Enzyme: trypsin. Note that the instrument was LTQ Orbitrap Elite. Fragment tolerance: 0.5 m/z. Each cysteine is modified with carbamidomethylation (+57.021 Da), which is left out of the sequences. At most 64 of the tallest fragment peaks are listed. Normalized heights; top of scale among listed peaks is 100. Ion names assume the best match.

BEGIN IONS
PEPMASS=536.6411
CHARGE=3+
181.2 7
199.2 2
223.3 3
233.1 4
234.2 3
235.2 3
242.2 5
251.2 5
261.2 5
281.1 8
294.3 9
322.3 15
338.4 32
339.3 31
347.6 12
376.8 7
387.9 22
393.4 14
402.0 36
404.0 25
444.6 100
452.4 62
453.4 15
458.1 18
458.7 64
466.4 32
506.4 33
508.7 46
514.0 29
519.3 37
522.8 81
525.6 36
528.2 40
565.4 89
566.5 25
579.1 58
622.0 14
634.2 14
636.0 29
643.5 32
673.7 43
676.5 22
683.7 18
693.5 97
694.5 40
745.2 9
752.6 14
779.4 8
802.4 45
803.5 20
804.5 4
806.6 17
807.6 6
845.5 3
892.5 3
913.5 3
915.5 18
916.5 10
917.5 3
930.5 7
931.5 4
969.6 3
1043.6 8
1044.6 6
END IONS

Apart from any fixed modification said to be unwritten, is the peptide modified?
Yes, the peptide has a SILAC label on K13.

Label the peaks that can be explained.
235.2 is y2-NH3 | 322.3 is y3-NH3 | 339.3 is y3 | 347.6 is y6^2 | 402.0 is b6^2 | 404.0 is y7^2 | 452.4 is y4 | 453.4 is y4 iso1 | 458.7 is b7^2 | 522.8 is b8^2 | 565.4 is y5 | 566.5 is y5 iso1 | 579.1 is b9^2 | 676.5 is y6-NH3 | 693.5 is y6 | 694.5 is y6 iso1 | 802.4 is b6 | 803.5 is b6 iso1 | 806.6 is y7 | 807.6 is y7 iso1 | 915.5 is b7 | 916.5 is b7 iso1 | 969.6 is y8 | 1043.6 is b8 | 1044.6 is b8 iso1

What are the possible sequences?
* YQHLPYIQILSTK(+4) | confident

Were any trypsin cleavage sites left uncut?
There are none.

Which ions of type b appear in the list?
b6, b7, b8 and b9.

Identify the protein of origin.
Inositol polyphosphate 5-phosphatase K (INPP5K, Q9BT40), residues 104 to 116.

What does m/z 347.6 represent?
What appears at m/z 347.6 is y6^2, namely the last 6 residues (QILSTK), charge 2+.